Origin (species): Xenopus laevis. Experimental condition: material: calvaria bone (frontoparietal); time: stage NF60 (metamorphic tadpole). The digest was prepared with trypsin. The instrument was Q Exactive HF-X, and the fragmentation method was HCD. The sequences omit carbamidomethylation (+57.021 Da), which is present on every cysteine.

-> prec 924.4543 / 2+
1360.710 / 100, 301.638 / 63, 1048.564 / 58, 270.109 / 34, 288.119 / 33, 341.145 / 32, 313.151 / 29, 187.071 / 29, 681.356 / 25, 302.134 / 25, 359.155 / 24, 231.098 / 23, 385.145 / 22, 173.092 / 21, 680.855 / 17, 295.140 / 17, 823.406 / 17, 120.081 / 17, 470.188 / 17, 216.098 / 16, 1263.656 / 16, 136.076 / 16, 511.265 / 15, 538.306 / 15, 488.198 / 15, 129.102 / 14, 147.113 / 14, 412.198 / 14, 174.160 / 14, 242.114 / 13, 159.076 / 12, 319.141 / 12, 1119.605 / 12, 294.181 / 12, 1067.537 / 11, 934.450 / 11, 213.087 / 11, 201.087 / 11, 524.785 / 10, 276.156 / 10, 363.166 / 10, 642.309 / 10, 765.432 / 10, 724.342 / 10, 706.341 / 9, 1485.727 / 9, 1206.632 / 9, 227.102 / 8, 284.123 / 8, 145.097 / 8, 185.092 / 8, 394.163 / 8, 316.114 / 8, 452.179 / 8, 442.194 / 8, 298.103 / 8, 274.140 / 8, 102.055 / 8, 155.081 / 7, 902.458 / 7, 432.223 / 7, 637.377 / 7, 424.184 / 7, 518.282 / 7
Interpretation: GETAEPGSAPWQVMLFK
How sure: 0.99
Other possibilities: none close
Calculated monoisotopic mass: 1846.8924 Da; Matched intensity: 71%; Bonds covered: 13 of 16; Organism: Xenopus laevis; Precursor neutral mass: 1846.894 Da
Fragment assignments: 102.06 is E immonium, 120.08 is F immonium, 129.10 is y(1)-18, 145.10 is internal TA-28, 147.11 is y(1), 155.08 is internal PG, 159.08 is a(2), 173.09 is internal TA, 187.07 is b(2), 201.09 is internal AE, 213.09 is internal ET-18, 216.10 is internal GSA, 227.10 is internal EP, 231.10 is internal ET, 242.11 is internal PGS, 270.11 is b(3)-18, 284.12 is internal EPG, 288.12 is b(3), 294.18 is y(2), 302.13 is internal ETA, 313.15 is internal PGSA, 341.15 is b(4)-18, 359.16 is b(4), 412.20 is internal PWQ, 470.19 is b(5)-18, 488.20 is b(5), 511.27 is internal PWQV, 524.79 is y(8)^2, 538.31 is y(4), 637.38 is y(5), 642.31 is internal PWQVM, 680.86 is y(12)^2, 681.36 is y(12)^2 isotope, 765.43 is y(6), 1048.56 is y(8), 1119.61 is y(9), 1206.63 is y(10), 1263.66 is y(11), 1360.71 is y(12)